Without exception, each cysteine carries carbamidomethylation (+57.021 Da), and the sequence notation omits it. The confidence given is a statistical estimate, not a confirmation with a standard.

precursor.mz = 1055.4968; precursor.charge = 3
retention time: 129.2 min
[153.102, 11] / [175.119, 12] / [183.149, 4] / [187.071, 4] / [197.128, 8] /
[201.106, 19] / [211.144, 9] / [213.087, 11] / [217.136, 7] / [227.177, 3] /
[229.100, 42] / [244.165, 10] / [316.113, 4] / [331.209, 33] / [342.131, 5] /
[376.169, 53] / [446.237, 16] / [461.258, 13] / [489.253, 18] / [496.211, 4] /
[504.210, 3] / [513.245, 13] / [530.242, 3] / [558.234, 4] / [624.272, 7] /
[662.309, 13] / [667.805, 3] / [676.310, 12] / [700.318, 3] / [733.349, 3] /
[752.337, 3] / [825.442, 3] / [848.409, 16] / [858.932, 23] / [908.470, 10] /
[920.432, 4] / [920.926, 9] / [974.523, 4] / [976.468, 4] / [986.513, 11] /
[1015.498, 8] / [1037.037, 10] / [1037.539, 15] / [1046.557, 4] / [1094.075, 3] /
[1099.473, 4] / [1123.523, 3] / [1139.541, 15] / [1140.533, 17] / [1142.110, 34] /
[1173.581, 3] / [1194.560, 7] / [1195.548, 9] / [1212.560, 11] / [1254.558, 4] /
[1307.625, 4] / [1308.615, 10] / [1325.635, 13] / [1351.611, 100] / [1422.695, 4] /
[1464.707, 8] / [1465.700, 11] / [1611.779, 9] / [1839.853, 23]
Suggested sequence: GQNNVQGASDAGLIPMFLPDYQSVTDDGVR 90%
Chemical formula: C135H210N38O48S | Calculated monoisotopic mass: 3163.4880 Da | Error: -6.1 ppm | Cleavages seen: 16 of 29 | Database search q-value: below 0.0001 | Measured neutral mass: 3163.469 Da
Marked peaks: y12 1351.61; internal-PMF 376.17; internal-PM 229.10; y3 331.21; y16 1839.85; internal-PM-28 201.11; internal-IPMF 489.25; y8 848.41; y4 446.24; y10 1139.54; y6 662.31; b5 513.25; b14 1325.64; y12^2+ 676.31; y1 175.12; b13 1212.56; y13 M+1 1465.70; internal-PD 213.09; b14-17 1308.62; y16^2+ M+1 920.93; internal-IP 211.14; y14 1611.78; y13 1464.71; b6-17 624.27; b13-18 1194.56; internal-IP-28 183.15; b5-17 496.21; y16^2+ 920.43; b12 1099.47; b15 1422.70; y9 976.47; y11 1254.56; internal-DA 187.07; b14-18 1307.63; internal-PDYQ 504.21; internal-LI 227.18; b8-17 752.34

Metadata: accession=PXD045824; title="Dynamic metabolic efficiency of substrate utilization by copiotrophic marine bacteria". Species in the dataset: Alteromonas macleodii and Ruegeria pomeroyi DSS-3. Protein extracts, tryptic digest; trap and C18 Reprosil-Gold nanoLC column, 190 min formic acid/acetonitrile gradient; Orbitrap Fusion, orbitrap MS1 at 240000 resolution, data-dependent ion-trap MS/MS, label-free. Recorded for this sample: strain: DSS-3; material: cells; medium: acetate. The protease used was trypsin. Instrument for these spectra: Orbitrap Fusion.